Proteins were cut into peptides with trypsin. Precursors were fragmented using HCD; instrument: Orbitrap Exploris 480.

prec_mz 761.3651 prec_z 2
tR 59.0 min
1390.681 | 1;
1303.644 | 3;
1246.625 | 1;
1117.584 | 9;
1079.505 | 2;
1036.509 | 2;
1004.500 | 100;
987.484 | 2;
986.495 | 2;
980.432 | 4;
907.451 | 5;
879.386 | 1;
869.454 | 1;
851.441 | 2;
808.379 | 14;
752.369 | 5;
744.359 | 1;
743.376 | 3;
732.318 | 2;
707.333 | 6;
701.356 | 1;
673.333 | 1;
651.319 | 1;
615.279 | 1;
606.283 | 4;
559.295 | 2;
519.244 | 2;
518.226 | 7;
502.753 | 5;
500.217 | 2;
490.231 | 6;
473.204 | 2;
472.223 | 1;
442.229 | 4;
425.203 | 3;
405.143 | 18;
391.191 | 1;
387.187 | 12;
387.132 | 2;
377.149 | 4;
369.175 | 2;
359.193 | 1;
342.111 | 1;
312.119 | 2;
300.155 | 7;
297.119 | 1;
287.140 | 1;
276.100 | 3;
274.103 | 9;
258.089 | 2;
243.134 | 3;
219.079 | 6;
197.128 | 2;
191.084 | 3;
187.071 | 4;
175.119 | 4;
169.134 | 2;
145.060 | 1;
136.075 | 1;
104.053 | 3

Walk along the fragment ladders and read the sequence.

Since the precursor at m/z 761.3651 has charge 2+, its neutral mass is 1520.716 Da.

y ladder as read from the C-terminus, with water plus a proton (19.018) as the base:
y1 175.119: +156.101 = R
y3 391.191: +216.072 = possibly D + T, or E + S
y5 606.283: +215.092 = possibly N + T, or Q + S
y6 707.333: +101.050 = T
y7 808.379: +101.046 = T
y8 907.451: +99.072 = V
y9 1004.500: +97.049 = P
y10 1117.584: +113.084 = L/I
y11 1246.625: +129.041 = E
y12 1303.644: +57.019 = G
y13 1390.681: +87.037 = S
Spacing between the final y ion and MH+: 131.04 = M

Beginning at a proton (1.007), read the b ions from the N-terminus:
b2 219.079: +218.072 = possibly A + M(+15.99), or M + S
b3 276.100: +57.021 = G
b4 405.143: +129.043 = E
b5 518.226: +113.083 = L/I
b6 615.279: +97.053 = P

That gives MSGELPVTT[215.092][216.072]R; these steps do not settle the rest. Any L could be I.

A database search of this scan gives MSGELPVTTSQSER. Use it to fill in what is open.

215.092 Da is SQ, whose residues add up to 215.091.
216.072 Da is SE, whose residues add up to 216.075.
Peptide mass: 1520.714 Da (calculated).

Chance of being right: 99%
Peak labels: Imm-M at 104.053; internal SG at 145.060; internal PV-CO at 169.134; y_1 at 175.119; internal GE at 187.071; a_2 at 191.084; internal PV at 197.128; b_2 at 219.079; internal EL at 243.134; b_3-H2O at 258.089; internal SGE at 274.103; b_3 at 276.100; internal GEL at 300.155; a_4 at 377.149; b_4-H2O at 387.132; internal SGEL at 387.187; y_3 at 391.191; b_4 at 405.143; a_5 at 490.231; b_5-H2O at 500.217; y_9++ at 502.753; b_5 at 518.226; y_10++ at 559.295; y_5 at 606.283; b_6 at 615.279; y_6 at 707.333; y_7 at 808.379; y_8 at 907.451; y_9-H2O at 986.495; y_9 at 1004.500; y_10 at 1117.584; y_11 at 1246.625; y_12 at 1303.644; y_13 at 1390.681